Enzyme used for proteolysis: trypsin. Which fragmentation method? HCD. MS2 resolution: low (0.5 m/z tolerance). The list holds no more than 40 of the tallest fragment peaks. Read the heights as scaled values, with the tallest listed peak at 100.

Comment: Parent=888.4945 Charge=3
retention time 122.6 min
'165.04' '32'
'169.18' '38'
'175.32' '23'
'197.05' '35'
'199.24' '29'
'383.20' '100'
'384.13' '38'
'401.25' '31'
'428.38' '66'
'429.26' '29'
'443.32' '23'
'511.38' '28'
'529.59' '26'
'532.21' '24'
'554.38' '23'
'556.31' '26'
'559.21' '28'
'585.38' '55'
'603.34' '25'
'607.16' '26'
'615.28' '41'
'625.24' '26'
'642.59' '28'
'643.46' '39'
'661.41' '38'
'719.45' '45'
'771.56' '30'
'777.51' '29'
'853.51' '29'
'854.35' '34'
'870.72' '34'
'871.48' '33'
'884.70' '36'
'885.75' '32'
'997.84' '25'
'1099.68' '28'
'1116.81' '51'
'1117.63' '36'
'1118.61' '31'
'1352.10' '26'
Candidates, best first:
1. IAAGDM(ox)LGQDQPVILQLLEITPALK [good, 90%]
Chemical formula: C119H203N29O37S
Monoisotopic mass: 2662.4615 Da
Precursor error: +0.0 ppm
Cleavages seen: 7 of 24
Stretches of unproven order: I1-P12, I14-Q16, T21-K25
Assignments: 529.59 [y5+]; 642.59 [y6+]; 771.56 [y7+]; 884.70 [y8+]; 997.84 [y9+]; 1352.10 [y12+]; 607.16 [b12++]; 511.38 [y5-H2O+]; 1099.68 [b11-NH3+]; 428.38 [y4+ or b5+]